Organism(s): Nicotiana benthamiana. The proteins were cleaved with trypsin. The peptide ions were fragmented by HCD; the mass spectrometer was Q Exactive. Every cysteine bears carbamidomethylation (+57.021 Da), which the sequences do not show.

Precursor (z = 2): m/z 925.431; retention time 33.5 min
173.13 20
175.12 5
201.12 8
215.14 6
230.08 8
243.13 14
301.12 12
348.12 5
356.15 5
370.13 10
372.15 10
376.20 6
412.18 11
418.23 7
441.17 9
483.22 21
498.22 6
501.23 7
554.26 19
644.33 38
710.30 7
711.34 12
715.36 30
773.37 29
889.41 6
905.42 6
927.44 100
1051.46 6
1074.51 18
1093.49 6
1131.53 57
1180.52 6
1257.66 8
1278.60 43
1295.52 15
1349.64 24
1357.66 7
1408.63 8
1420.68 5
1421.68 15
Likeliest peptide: SIDGGAAFGFPN[Deamidated]APEEAAK (near certain)
Modified residues: deamidation on N12; Elemental formula: C82H120N20O29; Calculated monoisotopic mass: 1848.8530 Da; Explained intensity: 69%; Protein match: Phospholipase D (LOC107779964, A0A1S3YUZ2); Residues: 466-484; Residues the ladder does not order: S1-I2, D3-G5, P11-N12, P14-E15, E16-K19
Assigned peaks:
418.23	y4
644.33	y6
715.36	y7
927.44	y9
1074.51	y10
1131.53	y11
1278.60	y12
1349.64	y13
1420.68	y14
201.12	b2
501.23	b6
412.18	b5-H2O
483.22	b6-H2O
554.26	b7-H2O
173.13	a2
230.08	internal DGG
301.12	internal DGGA
356.15	internal PEE
498.22	internal PEEAA